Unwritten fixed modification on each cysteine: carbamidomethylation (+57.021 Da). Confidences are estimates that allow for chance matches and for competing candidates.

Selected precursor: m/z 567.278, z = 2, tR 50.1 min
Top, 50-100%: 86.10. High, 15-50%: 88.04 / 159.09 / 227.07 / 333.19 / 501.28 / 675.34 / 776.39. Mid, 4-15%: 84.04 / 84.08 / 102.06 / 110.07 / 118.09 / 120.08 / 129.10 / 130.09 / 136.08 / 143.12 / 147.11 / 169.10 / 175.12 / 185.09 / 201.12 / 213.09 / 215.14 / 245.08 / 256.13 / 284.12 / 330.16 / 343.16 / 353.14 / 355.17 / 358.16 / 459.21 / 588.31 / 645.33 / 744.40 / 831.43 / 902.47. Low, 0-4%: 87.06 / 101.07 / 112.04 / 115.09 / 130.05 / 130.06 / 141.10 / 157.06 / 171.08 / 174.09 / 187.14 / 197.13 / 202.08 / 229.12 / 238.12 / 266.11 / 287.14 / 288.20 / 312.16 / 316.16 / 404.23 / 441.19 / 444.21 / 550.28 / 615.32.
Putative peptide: (ac)-SDLTSSPAWK (prob. 99%)
Mods: acetylation on the N-terminus | Chemical formula: C50H76N12O18 | Theoretical neutral mass: 1132.5401 Da | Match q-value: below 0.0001 | Precursor neutral mass: 1132.541 Da
Assignments:
mz,ion
84.08,immonium K-NH3
86.10,immonium L/I
88.04,immonium D
102.06,a1
129.10,y1-H2O
130.05,b1
130.09,y1-NH3
141.10,internal PA-CO
147.11,y1
159.09,immonium W
169.10,internal PA
185.09,internal SP
187.14,internal LT-CO
197.13,internal LT-H2O
201.12,internal DL-CO
215.14,internal LT
227.07,b2-H2O
229.12,internal DL
238.12,internal SPA-H2O
245.08,b2
256.13,internal SPA
316.16,y2-NH3
330.16,a3
333.19,y2
343.16,internal SSPA
355.17,internal PAW
358.16,b3
404.23,y3
441.19,b4-H2O
459.21,b4
501.28,y4
588.31,y5
675.34,y6
776.39,y7

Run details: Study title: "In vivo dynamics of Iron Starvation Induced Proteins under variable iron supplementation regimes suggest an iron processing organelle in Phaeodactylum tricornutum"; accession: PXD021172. Source organism: Phaeodactylum tricornutum. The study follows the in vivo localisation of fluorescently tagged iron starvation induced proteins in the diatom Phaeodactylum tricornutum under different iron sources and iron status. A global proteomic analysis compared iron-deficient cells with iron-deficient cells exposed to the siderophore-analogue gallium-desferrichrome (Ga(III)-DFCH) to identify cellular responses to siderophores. Sample details: material: cells. The sample was digested using trypsin. The instrument in this experiment was Q Exactive Plus.